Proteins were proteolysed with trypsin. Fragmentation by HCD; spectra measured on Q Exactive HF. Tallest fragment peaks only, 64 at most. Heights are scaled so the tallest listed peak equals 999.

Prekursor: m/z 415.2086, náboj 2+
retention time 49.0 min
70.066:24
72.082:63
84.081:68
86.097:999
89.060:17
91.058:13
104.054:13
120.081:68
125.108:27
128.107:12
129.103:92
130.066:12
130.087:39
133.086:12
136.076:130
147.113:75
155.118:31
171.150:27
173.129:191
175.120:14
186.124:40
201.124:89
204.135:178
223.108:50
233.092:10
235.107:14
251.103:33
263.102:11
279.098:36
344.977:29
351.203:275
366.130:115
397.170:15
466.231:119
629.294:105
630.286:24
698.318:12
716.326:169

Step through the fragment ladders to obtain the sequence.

Precursor at m/z 415.2086 and 2+, hence neutral mass 828.403 Da.

We read the y series from the C-terminus, starting from water plus a proton (19.018):
y1 147.113: +128.095 = K
y2 204.135: +57.022 = G
y3 351.203: +147.068 = F
y4 466.231: +115.028 = D
y5 629.294: +163.063 = Y
y6 716.326: +87.032 = S
From the final y ion to the full peptide (MH+): 113.08 = L/I

For the matched peptide, LSYDFGK, the calculated mass is 828.402 Da. The steps do not tell L from I, so the letters chosen there are not shown by the ladders.

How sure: very strong
Annotation:
- y_1, 147.113
- y_2, 204.135
- y_3, 351.203
- y_4, 466.231
- y_5, 629.294
- y_6, 716.326
- b_2, 201.124
- y_1-H2O, 129.103
- y_1-NH3, 130.087
- y_2-H2O, 186.124
- y_6-H2O, 698.318
- a_2, 173.129
- int SY-CO, 223.108
- int SY-H2O, 233.092
- int DF-CO, 235.107
- int SY, 251.103
- int DF, 263.102
- int YD, 279.098
- int SYD, 366.130
- imm. K-NH3, 84.081
- imm. L/I, 86.097
- imm. F, 120.081
- imm. Y, 136.076